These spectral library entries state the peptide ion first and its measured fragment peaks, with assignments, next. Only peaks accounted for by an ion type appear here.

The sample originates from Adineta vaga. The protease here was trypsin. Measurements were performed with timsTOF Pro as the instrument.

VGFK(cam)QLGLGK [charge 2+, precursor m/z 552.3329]
204.1320 : 10 y2;
317.2170 : 13 y3;
374.2374 : 48 y4;
400.7571 : 16 y7^2;
474.2917 : 23 y8^2;
487.3247 : 18 y5;
489.2835 : 11 b4;
494.2926 : 18 y9-17^2;
502.7998 : 100 y9^2;
518.2725 : 16 int. GFK(cam)Q;
598.3564 : 34 y6-17;
615.3820 : 59 y6;
617.3420 : 44 b5;
730.4201 : 20 b6;
787.4456 : 32 b7;
800.5016 : 45 y7;
872.5411 : 22 a8;
900.5325 : 11 b8;
947.5688 : 15 y8;
1004.5949 : 23 y9
Confidence in the match: fairly confident, 90%